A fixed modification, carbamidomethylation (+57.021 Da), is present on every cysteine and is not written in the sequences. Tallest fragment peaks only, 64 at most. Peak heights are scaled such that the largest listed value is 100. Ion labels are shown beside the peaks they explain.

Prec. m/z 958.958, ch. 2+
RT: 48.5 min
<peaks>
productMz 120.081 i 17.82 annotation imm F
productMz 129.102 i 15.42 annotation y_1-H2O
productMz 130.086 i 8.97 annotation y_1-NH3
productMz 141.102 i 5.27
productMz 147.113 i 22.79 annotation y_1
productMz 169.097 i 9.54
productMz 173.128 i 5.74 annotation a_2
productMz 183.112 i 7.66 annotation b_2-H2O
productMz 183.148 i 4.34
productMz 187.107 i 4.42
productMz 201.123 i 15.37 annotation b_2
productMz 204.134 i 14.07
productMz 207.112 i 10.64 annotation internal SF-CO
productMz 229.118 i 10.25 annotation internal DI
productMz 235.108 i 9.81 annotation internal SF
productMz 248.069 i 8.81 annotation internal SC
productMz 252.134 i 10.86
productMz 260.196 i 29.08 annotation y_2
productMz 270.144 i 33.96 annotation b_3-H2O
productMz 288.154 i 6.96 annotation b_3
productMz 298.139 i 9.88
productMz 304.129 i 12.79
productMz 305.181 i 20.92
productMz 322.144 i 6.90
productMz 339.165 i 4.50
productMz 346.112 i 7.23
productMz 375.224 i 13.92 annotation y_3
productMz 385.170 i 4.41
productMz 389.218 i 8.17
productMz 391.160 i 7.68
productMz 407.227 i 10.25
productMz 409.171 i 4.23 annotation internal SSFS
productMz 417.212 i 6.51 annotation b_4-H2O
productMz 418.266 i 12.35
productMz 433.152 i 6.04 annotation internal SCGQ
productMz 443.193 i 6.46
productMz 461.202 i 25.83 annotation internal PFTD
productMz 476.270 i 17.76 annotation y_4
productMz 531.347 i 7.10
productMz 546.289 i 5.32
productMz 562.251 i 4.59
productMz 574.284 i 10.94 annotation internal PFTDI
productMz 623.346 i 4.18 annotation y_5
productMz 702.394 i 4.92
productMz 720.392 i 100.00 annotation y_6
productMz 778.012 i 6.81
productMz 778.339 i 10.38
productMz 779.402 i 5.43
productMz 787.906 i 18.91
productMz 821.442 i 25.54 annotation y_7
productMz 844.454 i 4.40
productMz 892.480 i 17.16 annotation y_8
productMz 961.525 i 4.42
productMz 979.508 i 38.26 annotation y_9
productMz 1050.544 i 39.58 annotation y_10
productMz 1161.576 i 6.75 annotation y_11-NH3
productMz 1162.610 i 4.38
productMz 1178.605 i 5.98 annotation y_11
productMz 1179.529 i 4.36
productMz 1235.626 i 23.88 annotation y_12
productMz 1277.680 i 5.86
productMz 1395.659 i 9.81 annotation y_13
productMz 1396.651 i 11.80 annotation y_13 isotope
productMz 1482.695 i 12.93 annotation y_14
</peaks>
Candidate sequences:
1) LSSFSCGQASATPFTDIK | firm
Modifications: only the fixed ones
Cleavages seen: 16 of 17
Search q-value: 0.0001
From protein: Maternal embryonic leucine zipper kinase (MELK, Q14680)
Protein positions: 334-351
Organism: Homo sapiens

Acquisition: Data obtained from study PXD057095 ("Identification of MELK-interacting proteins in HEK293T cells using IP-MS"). Sample source (organism): Homo sapiens. Conditions of this sample: strain: HEK293T; material: cell lysate; extract: anti-FLAG immunoprecipitate, 3×FLAG peptide eluate; time: 48 h after transfection. Enzyme used for proteolysis: trypsin. For these measurements the instrument was Q Exactive HF and fragmentation was done by HCD.